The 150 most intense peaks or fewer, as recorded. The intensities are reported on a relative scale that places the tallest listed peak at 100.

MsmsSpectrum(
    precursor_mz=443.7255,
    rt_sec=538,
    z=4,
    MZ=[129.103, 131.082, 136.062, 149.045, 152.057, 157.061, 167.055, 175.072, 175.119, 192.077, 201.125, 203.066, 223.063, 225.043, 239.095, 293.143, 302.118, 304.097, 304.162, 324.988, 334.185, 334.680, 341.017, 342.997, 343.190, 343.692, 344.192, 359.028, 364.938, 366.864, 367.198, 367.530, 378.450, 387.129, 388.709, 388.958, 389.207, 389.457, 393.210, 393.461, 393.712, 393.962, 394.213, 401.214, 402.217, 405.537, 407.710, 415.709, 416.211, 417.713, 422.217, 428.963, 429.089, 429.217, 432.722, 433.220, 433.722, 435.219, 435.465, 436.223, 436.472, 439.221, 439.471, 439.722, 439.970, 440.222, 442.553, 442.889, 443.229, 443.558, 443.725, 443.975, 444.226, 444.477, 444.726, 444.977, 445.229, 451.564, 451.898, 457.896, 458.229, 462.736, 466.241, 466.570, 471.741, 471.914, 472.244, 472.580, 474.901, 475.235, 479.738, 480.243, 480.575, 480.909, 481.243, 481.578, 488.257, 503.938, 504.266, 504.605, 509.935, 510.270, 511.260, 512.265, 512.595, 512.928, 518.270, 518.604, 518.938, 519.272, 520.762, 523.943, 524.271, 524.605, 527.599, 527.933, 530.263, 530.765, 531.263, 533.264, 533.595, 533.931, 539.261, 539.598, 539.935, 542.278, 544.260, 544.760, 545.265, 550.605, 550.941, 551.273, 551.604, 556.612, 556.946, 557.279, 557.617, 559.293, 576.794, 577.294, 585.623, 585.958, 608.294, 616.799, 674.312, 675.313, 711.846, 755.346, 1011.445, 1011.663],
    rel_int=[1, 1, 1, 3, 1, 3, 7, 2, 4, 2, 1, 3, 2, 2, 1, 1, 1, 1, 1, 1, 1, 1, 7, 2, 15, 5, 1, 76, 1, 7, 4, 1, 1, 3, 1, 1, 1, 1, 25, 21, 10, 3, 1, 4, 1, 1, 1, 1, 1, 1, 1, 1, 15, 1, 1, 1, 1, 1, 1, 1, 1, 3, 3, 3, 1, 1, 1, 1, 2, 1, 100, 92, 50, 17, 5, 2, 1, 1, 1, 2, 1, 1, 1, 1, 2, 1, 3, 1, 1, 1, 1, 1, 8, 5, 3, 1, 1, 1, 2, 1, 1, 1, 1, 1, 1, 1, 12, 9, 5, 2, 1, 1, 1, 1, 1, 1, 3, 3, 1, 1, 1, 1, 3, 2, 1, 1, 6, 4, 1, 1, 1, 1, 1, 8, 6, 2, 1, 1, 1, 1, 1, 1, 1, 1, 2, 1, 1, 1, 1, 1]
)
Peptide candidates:
* SDLSRDRQEQRPER (secure, 99%)
PTMs: none
Molecular formula: C69H118N28O27
Monoisotopic mass: 1770.8721 Da
Mass error: +0.4 ppm
Matched intensity: 61%
Backbone bonds with an ion: 10 of 13
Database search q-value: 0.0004
Protein's organism: Caulobacter vibrioides
Annotation:
443.725: prec++++
443.975: prec++++ 13C
444.226: prec++++ 13C2
393.210: y12++++
393.461: y12++++ 13C
444.477: prec++++ 13C3
343.190: y5++
393.712: y12++++ 13C2
366.864: y8+++
544.260: b9++
343.692: y5++ 13C
401.214: y3
544.760: b9++ 13C
175.119: y1
367.198: y8+++ 13C
393.962: y12++++ 13C3
439.221: prec-H2O++++
439.471: prec-NH3++++
439.722: prec-NH3++++ 13C
203.066: b2
457.896: b11+++
471.741: y7++
674.312: b6
175.072: a2
439.970: prec-NH3++++ 13C2
533.264: b13+++
545.265: b9++ 13C2
402.217: y3 13C
334.680: y5-NH3++
533.595: b13+++ 13C
523.943: y12+++
367.530: y8+++ 13C2
458.229: b11+++ 13C
344.192: y5++ 13C2
415.709: b7++
479.738: b8++
334.185: y5-H2O++
416.211: b7++ 13C
407.710: y6++
480.243: b8++ 13C
364.938: y11++++
304.162: y2
533.931: b13+++ 13C2
608.294: b10++
511.260: int EQRP
462.736: y7-H2O++
675.313: b6 13C
440.222: prec-NH3++++ 13C3

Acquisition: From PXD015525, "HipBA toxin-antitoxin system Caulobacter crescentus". Source species: Caulobacter vibrioides NA1000. Recorded for this sample: strain: NA1000; material: cells; genotype: wild type; time: exponential phase; medium: PYE; extract: SCX fraction, IMAC phosphopeptide enrichment. Proteolytic enzyme: trypsin. How were the spectra acquired? On Q Exactive, using HCD.